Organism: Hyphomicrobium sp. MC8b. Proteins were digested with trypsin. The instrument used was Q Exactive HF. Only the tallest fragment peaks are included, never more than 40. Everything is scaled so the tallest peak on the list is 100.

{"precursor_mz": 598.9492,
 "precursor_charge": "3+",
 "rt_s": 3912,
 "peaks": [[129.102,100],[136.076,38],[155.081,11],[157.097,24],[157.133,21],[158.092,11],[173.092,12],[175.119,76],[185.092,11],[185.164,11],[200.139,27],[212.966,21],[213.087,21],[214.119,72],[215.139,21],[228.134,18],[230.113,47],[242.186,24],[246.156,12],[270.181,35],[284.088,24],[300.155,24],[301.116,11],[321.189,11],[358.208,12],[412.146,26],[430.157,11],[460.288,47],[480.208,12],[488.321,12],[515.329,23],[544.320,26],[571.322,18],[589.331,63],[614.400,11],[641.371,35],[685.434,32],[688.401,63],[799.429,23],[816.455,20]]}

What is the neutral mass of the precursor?
1793.826 Da; that is (m/z − 1.00728) times 3.

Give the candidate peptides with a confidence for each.
EGDQIEC[Carbamidomethyl]FQVETIAR
Reliability: 99%
Other contenders: -

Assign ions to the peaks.
175.119: y1, 688.401: y6, 589.331: y5, 460.288: y4, 412.146: b4-H2O, 284.088: b3-H2O, 799.429: y7-NH3, 816.455: y7, 571.322: y5-H2O, 246.156: y2, 430.157: b4, 158.092: y1-NH3, 301.116: GDQ internal

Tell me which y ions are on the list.
y1, y2, y4, y5, y6 and y7.

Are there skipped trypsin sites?
Zero.

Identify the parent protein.
Translation initiation factor IF-2 (infB, A0A1I7NTP5, Hyphomicrobium facile), residues 908 to 922; number of other genes with the same peptide: 1.